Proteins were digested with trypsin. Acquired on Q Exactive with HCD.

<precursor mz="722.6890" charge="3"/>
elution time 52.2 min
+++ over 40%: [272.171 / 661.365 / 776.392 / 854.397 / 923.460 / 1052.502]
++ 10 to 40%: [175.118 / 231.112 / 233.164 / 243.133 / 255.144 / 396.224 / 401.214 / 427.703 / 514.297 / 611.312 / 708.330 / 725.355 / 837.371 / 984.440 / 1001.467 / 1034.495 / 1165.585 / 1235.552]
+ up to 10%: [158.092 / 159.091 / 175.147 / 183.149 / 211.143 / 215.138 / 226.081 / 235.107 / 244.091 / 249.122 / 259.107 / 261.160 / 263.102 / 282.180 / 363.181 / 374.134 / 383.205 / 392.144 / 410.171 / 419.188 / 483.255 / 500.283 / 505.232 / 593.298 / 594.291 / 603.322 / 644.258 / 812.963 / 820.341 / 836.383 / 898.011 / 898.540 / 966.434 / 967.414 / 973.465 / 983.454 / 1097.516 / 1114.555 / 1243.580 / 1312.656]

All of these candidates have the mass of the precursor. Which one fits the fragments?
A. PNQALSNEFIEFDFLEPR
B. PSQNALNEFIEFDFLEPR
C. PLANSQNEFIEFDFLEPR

C
Matched b and y fragment ions: 16 for A, 16 for B and 20 for C.

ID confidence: 99%
Peak assignments: {"272.171": "y2", "661.365": "y5", "1052.502": "y8", "923.460": "y7", "776.392": "y6", "854.397": "b8", "1001.467": "b9", "514.297": "y4", "1165.585": "y9", "401.214": "y3", "837.371": "b8-NH3", "175.118": "y1", "255.144": "y2-NH3", "396.224": "b4", "984.440": "b9-NH3", "725.355": "b7", "233.164": "int(FI-CO)", "1034.495": "y8-H2O", "243.133": "int(IE)", "708.330": "b7-NH3", "611.312": "b6", "1312.656": "y10", "183.149": "a2", "1114.555": "b10", "282.180": "b3", "263.102": "int(FD)", "244.091": "int(NE)", "211.143": "b2", "374.134": "int(EFD-H2O)", "215.138": "int(IE-CO)", "235.107": "int(FD-CO)", "483.255": "b5", "973.465": "a9", "226.081": "int(NE-H2O)", "1243.580": "b11", "594.291": "b6-NH3", "392.144": "int(EFD)", "261.160": "int(FI)", "836.383": "b8-H2O", "983.454": "b9-H2O", "593.298": "b6-H2O", "383.205": "y3-H2O", "158.092": "y1-NH3", "410.171": "int(FDF)", "1097.516": "b10-NH3"}